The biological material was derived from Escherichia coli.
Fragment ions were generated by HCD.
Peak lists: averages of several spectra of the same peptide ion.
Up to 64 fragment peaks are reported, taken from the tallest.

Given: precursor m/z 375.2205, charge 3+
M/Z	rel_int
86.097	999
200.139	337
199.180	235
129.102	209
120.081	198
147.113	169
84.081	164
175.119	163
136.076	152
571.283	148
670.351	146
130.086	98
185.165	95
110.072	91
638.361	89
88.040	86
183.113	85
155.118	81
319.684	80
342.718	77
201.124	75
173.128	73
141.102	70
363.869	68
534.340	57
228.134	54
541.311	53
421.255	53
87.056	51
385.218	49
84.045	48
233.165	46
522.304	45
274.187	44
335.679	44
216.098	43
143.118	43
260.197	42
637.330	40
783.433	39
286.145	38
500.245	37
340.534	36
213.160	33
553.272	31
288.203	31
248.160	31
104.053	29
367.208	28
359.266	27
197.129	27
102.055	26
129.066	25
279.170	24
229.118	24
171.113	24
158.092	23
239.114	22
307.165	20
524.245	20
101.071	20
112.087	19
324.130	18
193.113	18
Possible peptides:
1. NILLVADHTK | 0.99
Explained intensity: 58% | Organism: Escherichia coli
Peak identities:
86.097	imm L/I
200.139	a2
129.102	y1-H2O
147.113	y1
84.081	imm K-NH3
571.283	y5
670.351	y6
130.086	y1-NH3
185.165	LV-CO internal
110.072	imm H
88.040	imm D
228.134	b2
87.056	a1
385.218	y3
335.679	y6^2+
143.118	VA-CO internal
783.433	y7
286.145	y5^2+
500.245	y4
213.160	LV internal
553.272	y5-H2O
248.160	y2
367.208	y3-H2O
171.113	VA internal
239.114	HT internal
324.130	ADH internal
193.113	y3^2+